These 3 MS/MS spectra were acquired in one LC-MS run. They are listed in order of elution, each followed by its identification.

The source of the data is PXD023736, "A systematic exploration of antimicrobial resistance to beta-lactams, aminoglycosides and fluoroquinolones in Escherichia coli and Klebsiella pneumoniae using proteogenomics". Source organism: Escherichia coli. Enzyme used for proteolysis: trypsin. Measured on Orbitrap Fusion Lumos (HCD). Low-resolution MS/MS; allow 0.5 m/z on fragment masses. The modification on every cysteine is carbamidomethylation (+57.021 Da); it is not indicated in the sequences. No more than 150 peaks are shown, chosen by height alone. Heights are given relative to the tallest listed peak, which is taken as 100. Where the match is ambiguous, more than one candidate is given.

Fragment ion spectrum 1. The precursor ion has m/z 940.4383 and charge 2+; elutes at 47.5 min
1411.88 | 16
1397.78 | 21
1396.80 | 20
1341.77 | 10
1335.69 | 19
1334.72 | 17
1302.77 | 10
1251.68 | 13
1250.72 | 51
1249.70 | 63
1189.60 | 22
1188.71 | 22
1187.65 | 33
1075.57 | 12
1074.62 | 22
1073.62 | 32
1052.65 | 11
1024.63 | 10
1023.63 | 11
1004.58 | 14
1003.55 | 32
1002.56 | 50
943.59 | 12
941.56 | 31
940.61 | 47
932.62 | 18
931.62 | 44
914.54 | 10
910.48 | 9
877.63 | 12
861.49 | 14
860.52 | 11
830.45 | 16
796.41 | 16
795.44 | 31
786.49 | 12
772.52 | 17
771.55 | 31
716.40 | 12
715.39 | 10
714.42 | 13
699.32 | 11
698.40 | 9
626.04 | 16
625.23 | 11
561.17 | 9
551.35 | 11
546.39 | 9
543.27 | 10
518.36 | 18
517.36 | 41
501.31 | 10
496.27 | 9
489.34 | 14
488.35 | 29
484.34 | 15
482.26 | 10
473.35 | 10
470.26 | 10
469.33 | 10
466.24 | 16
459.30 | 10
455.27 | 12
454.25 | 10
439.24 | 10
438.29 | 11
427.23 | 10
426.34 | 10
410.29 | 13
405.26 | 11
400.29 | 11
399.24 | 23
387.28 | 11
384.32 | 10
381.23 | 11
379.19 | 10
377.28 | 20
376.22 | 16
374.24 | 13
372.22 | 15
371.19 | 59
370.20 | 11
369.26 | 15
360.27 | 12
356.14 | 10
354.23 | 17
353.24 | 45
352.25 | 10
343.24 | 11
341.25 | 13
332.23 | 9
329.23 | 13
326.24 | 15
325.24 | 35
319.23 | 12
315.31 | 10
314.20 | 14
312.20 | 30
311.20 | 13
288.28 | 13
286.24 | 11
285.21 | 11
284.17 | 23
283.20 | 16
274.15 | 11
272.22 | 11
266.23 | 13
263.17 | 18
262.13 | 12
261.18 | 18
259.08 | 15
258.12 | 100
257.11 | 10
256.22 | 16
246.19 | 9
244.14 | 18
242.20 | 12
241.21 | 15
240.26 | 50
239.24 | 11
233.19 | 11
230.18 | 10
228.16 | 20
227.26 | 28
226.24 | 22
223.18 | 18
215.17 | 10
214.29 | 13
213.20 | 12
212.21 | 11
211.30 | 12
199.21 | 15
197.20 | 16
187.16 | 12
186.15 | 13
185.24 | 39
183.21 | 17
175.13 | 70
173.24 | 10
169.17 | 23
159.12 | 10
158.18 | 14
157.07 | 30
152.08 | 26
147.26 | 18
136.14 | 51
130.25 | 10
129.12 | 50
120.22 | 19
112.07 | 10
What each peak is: imm F at 120.22, y1 at 175.13, b2 at 185.24, a3 at 256.22, b3-H2O at 266.23, b3 at 284.17, y2 at 288.28, b4-H2O at 381.23, y3-NH3 at 384.32, b4 at 399.24, y4 at 488.35, b5 at 546.39, y6 at 714.42, y7 at 771.55, y7 iso1 at 772.52, y8-NH3 at 914.54, y9 at 1002.56, y9 iso1 at 1003.55, y10 at 1073.62, y10 iso1 at 1074.62, y11 at 1187.65, y11 iso1 at 1188.71, y12 at 1334.72
Leading candidate: SPVDM[Oxidation]FNAACGPESLIR
Confidence: secure
Elemental formula: C79H126N22O27S2 | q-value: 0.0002 | Source protein: Inner membrane protein YagU (yagU, P0AAA2) | Organism: Escherichia coli

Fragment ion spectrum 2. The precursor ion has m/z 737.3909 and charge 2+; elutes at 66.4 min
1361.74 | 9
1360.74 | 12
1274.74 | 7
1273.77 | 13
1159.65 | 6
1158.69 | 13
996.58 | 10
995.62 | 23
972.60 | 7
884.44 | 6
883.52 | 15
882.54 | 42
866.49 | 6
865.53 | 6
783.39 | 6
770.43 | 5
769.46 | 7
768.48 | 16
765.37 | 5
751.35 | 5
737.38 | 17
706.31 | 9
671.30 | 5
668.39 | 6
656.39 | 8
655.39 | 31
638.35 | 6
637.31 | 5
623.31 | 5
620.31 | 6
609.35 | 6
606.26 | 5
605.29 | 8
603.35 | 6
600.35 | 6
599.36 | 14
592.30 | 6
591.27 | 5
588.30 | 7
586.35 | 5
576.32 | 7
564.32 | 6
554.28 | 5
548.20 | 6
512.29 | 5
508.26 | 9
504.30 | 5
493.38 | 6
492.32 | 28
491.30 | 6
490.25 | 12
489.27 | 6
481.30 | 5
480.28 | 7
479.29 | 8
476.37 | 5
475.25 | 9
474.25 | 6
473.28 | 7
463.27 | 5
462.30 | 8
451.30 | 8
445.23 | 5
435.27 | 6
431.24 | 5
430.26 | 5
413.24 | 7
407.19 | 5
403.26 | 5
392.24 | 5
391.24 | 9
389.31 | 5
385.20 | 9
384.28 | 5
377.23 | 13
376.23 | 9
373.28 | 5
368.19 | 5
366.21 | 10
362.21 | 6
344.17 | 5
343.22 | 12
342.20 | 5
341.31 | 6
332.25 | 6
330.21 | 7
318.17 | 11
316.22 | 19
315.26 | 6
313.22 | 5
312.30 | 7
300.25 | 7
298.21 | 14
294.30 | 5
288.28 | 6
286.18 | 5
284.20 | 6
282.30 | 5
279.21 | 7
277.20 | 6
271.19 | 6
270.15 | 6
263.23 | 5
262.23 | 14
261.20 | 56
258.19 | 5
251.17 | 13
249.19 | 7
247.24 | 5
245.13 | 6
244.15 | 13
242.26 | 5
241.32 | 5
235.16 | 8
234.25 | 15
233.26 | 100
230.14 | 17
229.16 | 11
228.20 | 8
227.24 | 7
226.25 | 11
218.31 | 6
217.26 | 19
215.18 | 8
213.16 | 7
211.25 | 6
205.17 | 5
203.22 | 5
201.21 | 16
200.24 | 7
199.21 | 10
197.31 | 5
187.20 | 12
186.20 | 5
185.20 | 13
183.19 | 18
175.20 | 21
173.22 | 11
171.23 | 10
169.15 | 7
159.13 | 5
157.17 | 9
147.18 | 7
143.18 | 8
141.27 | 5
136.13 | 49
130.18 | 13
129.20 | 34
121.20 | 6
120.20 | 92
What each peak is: imm F at 120.20, imm Y at 136.13, y1-H2O at 157.17, a2 at 173.22, y1 at 175.20, b2-H2O at 183.19, b2 at 201.21, y2-NH3 at 271.19, b3-H2O at 298.21, b3 at 316.22, y3 at 435.27, a4 at 451.30, y4-NH3 at 475.25, b4 at 479.29, y4 at 492.32, y4 iso1 at 493.38, a5 at 564.32, b5 at 592.30, y5-NH3 at 638.35, y5 at 655.39, y5 iso1 at 656.39, b6 at 706.31, y6 at 768.48, y6 iso1 at 769.46, y7-NH3 at 865.53, y7 at 882.54, y7 iso1 at 883.52, y8 at 995.62, y8 iso1 at 996.58, y9 at 1158.69, y9 iso1 at 1159.65, y10 at 1273.77, y10 iso1 at 1274.74, y11 at 1360.74, y11 iso1 at 1361.74
Leading candidate: ISDYLNLYGFLR
Confidence: secure
Elemental formula: C70H104N16O19 | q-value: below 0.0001 | Source protein: Glutathionyl-hydroquinone reductase YqjG (yqjG, P42620) | Organism: Escherichia coli

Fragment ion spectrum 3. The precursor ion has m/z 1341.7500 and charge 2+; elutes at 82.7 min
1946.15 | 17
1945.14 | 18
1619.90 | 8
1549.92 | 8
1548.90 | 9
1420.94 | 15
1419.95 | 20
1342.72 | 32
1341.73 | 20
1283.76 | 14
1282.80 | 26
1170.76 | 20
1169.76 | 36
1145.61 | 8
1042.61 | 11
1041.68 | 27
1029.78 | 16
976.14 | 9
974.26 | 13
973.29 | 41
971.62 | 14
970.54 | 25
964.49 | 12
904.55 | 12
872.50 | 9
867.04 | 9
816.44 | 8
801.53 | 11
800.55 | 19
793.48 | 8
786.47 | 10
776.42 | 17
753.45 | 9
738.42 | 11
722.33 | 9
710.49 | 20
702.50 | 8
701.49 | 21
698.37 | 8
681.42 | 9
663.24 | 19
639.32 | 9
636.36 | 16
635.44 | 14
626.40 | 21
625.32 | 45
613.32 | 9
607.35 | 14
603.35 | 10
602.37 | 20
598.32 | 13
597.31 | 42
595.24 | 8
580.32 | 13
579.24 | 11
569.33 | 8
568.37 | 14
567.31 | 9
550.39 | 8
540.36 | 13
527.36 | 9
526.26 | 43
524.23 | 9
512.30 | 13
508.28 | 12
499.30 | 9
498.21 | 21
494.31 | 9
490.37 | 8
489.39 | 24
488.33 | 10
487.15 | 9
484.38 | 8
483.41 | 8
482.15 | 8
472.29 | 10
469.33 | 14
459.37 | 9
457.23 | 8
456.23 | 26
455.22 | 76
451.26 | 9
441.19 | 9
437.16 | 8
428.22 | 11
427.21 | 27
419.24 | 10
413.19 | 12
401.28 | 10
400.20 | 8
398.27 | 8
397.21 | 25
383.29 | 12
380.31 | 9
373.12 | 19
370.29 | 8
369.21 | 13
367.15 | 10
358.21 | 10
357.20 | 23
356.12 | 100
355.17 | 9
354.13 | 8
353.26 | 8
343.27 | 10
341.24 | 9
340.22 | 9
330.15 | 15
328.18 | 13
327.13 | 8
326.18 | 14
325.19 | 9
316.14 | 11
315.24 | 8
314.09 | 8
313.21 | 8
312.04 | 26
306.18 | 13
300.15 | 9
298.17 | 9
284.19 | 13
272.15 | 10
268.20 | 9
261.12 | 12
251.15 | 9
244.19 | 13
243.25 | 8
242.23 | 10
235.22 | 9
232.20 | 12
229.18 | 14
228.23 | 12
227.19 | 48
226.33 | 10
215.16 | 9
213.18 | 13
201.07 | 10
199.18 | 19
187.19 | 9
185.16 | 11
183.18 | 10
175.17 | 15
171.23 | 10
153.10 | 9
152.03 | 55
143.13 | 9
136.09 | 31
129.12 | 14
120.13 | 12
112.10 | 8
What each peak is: a2 at 143.13, b2 at 171.23, y1 at 175.17, y2-NH3 at 215.16, y2 at 232.20, b3 at 268.20, a4 at 369.21, b4 at 397.21, b4 iso1 at 398.27, y5-NH3 at 472.29, y5 at 489.39, y5 iso1 at 490.37, a5 at 498.21, b5-H2O at 508.28, b5 at 526.26, b5 iso1 at 527.36, a6 at 597.31, y6 at 602.37, y6 iso1 at 603.35, b6-H2O at 607.35, b6 at 625.32, b6 iso1 at 626.40, y7 at 701.49, y7 iso1 at 702.50, y14++ or a7 at 710.49, b7 at 738.42, y8 at 800.55, y8 iso1 at 801.53, y17++ at 867.04, y10 at 970.54, y10 iso1 at 971.62, y19++ at 973.29, y20++ at 1029.78, y11 at 1041.68, y11 iso1 at 1042.61, y12 at 1169.76, y12 iso1 at 1170.76, y13 at 1282.80, y13 iso1 at 1283.76, y14 at 1419.95, y14 iso1 at 1420.94, y15 at 1548.90, y15 iso1 at 1549.92, y16 at 1619.90, y19 at 1945.14, y19 iso1 at 1946.15
Leading candidate: GLPEEVIPDLAEHLQAGIVVLGTVGR
Confidence: secure
Elemental formula: C120H200N32O37 | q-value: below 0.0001 | Source protein: Universal stress protein E (uspE, P0AAC2) | Organism: Escherichia coli